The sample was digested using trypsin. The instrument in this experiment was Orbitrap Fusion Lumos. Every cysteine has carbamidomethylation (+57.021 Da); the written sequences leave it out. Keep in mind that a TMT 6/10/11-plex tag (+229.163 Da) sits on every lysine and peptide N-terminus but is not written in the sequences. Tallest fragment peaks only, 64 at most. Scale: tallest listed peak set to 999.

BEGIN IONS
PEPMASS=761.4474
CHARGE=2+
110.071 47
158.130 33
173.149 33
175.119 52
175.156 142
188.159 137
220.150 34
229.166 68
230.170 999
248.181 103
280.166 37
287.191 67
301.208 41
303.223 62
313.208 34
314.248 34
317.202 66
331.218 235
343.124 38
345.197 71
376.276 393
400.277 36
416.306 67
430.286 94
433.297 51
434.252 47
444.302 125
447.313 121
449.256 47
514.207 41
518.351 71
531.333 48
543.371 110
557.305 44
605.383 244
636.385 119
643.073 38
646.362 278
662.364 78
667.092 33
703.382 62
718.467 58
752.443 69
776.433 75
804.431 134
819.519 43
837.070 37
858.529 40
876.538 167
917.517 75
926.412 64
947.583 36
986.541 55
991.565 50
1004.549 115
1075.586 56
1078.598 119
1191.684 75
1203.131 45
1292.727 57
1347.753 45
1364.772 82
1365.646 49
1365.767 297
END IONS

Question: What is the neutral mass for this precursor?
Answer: In daltons, 1520.880, from (m/z − 1.00728) × 2.

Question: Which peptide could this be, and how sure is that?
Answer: TISDGTISAAK
Assignment confidence: 99%

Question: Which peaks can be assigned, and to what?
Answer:
| m/z | ion |
|---|---|
| 230.170 | whole tag |
| 376.276 | y1 |
| 646.362 | b4 |
| 605.383 | y4 |
| 331.218 | b1 |
| 876.538 | y7 |
| 804.431 | b6 |
| 444.302 | b2 |
| 447.313 | y2 |
| 1078.598 | y9 |
| 1004.549 | b8 |
| 430.286 | y2-NH3 |
| 776.433 | a6 |
| 1191.684 | y10 |
| 917.517 | b7 |
| 518.351 | y3 |
| 752.443 | p-H2O^2 |
| 416.306 | a2 |
| 303.223 | a1 |
| 703.382 | b5 |
| 718.467 | y5 |
| 1075.586 | b9 |
| 986.541 | b8-H2O |
| 991.565 | y8 |
| 531.333 | b3 |
| 819.519 | y6 |
| 858.529 | y7-H2O |

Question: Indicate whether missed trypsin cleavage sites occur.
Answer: Missed sites: 0.

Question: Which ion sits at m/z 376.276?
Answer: Ion y1 is the peak at m/z 376.276: the last residue (K), charge 1+.